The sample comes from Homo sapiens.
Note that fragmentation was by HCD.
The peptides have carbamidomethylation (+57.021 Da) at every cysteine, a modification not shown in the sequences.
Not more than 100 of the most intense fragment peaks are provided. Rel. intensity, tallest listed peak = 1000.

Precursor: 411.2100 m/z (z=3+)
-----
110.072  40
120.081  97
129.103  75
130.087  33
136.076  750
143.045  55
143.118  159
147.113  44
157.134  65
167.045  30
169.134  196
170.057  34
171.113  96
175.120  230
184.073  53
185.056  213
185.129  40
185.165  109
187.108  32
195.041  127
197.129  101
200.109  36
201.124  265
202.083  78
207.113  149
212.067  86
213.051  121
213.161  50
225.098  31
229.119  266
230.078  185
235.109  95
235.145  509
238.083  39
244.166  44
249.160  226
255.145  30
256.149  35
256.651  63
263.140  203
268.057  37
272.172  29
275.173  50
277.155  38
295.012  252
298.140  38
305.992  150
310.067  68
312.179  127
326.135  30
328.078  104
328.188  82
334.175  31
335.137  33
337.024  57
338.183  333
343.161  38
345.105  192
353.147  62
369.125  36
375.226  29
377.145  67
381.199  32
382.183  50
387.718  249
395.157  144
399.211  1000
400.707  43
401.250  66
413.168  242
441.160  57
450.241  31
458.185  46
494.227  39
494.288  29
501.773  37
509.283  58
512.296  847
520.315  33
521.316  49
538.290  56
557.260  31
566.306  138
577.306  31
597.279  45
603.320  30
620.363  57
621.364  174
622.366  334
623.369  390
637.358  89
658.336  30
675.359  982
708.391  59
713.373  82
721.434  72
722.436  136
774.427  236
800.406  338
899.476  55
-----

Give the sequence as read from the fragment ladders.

Since the precursor at m/z 411.2100 has charge 3+, its neutral mass is 1230.608 Da.

The y series is read from the C-terminus and starts from water plus a proton (19.018):
y1 175.120: +156.102 = R
y2 312.179: +137.059 = H
y3 399.211: +87.032 = S
y4 512.296: +113.085 = L/I
y5 675.359: +163.063 = Y
y6 774.427: +99.068 = V
How far from the last y ion to MH+? 457.19 = a stretch that the mass alone does not identify

Take a proton (1.007) as the start and read the b series from the N-terminus:
b2 230.078: +229.071 = possibly D + N (order not shown)
b3 345.105: +115.027 = D
b4 458.185: +113.080 = L/I
b5 557.260: +99.075 = V

Sequence with mass gaps: <gap 229.071>DLVYLSHR. I and L are not distinguished.

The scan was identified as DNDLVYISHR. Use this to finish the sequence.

DN accounts for the 229.071 gap (calc. 229.070).
The peptide's calculated mass is 1230.599 Da.

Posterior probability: 99%
Fragment ions: 175.120 (y1), 312.179 (y2), 399.211 (y3), 200.109 (y3 2+), 512.296 (y4), 256.651 (y4 2+), 675.359 (y5), 338.183 (y5 2+), 774.427 (y6), 387.718 (y6 2+), 501.773 (y8 2+), 230.078 (b2), 345.105 (b3), 458.185 (b4), 557.260 (b5), 381.199 (y3-H2O), 382.183 (y3-NH3), 494.288 (y4-H2O), 658.336 (y5-NH3), 212.067 (b2-H2O), 213.051 (b2-NH3), 328.078 (b3-NH3), 441.160 (b4-NH3), 202.083 (a2), 185.165 (int. LV-CO), 201.124 (int. IS), 213.161 (int. LV), 225.098 (int. SH), 229.119 (int. DL), 235.145 (int. VY-CO), 249.160 (int. YI-CO), 263.140 (int. VY), 277.155 (int. YI), 328.188 (int. DLV), 343.161 (int. NDL), 110.072 (imm. H), 136.076 (imm. Y)